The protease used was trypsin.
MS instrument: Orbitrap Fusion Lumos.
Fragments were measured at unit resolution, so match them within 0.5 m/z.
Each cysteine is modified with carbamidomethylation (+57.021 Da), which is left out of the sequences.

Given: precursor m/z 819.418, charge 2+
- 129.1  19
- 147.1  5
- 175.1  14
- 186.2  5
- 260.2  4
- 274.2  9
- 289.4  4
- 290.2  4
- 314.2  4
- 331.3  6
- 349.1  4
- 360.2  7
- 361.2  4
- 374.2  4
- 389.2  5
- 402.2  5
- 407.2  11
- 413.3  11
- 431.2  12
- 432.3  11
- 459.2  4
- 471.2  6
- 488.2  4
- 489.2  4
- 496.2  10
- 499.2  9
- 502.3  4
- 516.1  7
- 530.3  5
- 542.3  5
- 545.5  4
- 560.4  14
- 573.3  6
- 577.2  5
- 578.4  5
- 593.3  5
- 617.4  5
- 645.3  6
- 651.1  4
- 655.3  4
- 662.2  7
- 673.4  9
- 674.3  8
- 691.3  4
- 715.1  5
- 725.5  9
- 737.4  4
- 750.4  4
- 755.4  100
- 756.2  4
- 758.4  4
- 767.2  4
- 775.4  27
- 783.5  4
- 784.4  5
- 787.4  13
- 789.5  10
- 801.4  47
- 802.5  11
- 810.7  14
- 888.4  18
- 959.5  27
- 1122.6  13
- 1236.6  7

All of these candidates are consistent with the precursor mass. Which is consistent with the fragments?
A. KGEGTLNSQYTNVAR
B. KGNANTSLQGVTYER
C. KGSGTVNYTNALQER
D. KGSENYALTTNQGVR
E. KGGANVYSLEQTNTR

D, i.e. KGSENYALTTNQGVR. Counting the matched b and y ions gives 7 for A, 5 for B, 8 for C, 17 for D and 6 for E.

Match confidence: almost certain, 99%
Annotation: 755.4 y14++, 775.4 y7+, 959.5 y9+, 888.4 y8+, 175.1 y1+, 810.7 precursor-H2O++, 1122.6 y10+, 499.2 b5-NH3+, 274.2 y2+, 674.3 y6+, 516.1 b5+, 1236.6 y11+, 662.2 b6-NH3+, 573.3 y5+, 331.3 y3+, 186.2 b2+, 402.2 b4+, 758.4 y7-NH3+, 374.2 a4+, 459.2 y4+, 488.2 a5+, 750.4 b7+, 314.2 y3-NH3+